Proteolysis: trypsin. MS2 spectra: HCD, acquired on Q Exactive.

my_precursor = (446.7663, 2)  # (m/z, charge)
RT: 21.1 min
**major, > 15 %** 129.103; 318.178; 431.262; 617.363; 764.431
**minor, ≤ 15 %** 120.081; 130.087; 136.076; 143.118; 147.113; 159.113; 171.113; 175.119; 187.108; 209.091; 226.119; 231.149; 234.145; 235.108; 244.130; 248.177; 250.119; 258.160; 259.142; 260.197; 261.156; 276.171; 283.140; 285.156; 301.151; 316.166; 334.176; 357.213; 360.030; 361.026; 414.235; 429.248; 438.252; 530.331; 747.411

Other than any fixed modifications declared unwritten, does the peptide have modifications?
None.

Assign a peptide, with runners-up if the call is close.
1. KFSVLGNK - 99%

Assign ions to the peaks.
129.103 [y1-H2O], 617.363 [y6], 764.431 [y7], 318.178 [y3], 431.262 [y4], 147.113 [y1], 130.087 [y1-NH3], 259.142 [b2-NH3], 261.156 [y2], 120.081 [F immonium], 316.166 [int. FSV-H2O], 244.130 [y2-NH3], 530.331 [y5], 171.113 [int. LG], 258.160 [b2-H2O], 187.108 [int. SV], 276.171 [b2], 159.113 [int. SV-CO], 334.176 [int. FSV], 438.252 [parent-NH3²⁺], 747.411 [y7-NH3], 235.108 [int. FS], 301.151 [y3-NH3], 414.235 [y4-NH3], 285.156 [int. LGN], 143.118 [int. LG-CO], 357.213 [int. SVLG], 248.177 [a2]

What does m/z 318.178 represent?
The ion y3 accounts for m/z 318.178: the last 3 residues (GNK), charge 1+.